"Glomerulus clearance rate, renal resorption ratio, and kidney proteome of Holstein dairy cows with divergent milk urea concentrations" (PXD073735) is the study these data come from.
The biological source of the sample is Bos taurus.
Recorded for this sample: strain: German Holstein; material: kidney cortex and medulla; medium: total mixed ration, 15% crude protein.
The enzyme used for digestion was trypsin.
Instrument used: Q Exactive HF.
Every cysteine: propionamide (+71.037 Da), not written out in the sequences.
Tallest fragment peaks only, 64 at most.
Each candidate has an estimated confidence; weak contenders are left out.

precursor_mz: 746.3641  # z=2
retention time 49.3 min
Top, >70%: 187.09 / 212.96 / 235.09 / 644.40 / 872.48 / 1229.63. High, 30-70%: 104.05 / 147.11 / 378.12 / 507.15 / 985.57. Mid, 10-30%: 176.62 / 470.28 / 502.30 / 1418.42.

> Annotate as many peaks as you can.
147.11 [y1], 644.40 [y6], 872.48 [y8], 985.57 [y9], 1229.63 [y11], 378.12 [b3], 507.15 [b4], 235.09 [a2], 104.05 [Imm-M]

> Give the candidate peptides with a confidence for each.
MMDEINNPSLTVK [0.99]

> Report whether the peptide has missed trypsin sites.
No, none.

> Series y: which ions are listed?
y1, y6, y8, y9 and y11.

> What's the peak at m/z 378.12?
m/z 378.12 is due to b3, that is, the first 3 residues (MMD), charge 1+.